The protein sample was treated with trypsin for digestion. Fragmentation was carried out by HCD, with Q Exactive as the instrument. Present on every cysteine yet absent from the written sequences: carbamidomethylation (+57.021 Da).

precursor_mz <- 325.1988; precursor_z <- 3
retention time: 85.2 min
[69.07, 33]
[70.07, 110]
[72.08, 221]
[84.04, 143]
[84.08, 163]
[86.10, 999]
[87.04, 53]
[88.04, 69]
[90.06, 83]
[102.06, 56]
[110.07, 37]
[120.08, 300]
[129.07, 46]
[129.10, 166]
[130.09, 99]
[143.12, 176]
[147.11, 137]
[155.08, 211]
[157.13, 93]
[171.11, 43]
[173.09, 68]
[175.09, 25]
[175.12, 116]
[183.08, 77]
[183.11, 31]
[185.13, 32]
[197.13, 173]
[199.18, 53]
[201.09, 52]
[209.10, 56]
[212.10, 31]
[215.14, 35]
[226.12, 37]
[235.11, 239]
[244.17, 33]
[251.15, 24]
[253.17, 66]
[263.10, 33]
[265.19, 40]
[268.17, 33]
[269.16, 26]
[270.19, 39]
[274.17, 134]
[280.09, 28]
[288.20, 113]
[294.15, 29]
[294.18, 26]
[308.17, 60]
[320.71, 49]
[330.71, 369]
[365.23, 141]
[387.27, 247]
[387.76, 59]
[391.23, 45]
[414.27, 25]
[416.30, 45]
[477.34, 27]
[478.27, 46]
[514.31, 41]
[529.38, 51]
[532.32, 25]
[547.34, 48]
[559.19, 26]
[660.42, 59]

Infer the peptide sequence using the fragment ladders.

The precursor has m/z 325.1988 and charge 3+, which gives a neutral mass of 972.575 Da.

For the y series, read from the C-terminus and start from water plus a proton (19.018):
y1 147.11: +128.09 = K
y2 294.18: +147.07 = F
y3 391.23: +97.05 = P
y4 547.34: +156.11 = R
y5 660.42: +113.08 = L/I
Step from the final y ion to the whole peptide (MH+): 313.16 = an open gap

So far the sequence reads {313.16}LRPFK, with masses in place of the unread parts. Each L may be isoleucine.

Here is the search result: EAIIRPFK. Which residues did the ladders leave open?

313.16 Da is EAI, whose residues add up to 313.164.
Its calculated mass is 972.576 Da, and the precursor gives 972.575.

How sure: high
Peak labels: 147.11: y1, 294.18: y2, 391.23: y3, 547.34: y4, 274.17: y4++, 660.42: y5, 330.71: y5++, 201.09: b2, 129.10: y1-H2O, 130.09: y1-NH3, 183.08: b2-H2O, 102.06: a1, 173.09: a2, 157.13: int AI-CO, 185.13: int AI, 270.19: int IR, 514.31: int IRPF, 70.07: imm P, 84.04: imm E-H2O, 84.08: imm K-NH3, 86.10: imm L/I, 120.08: imm F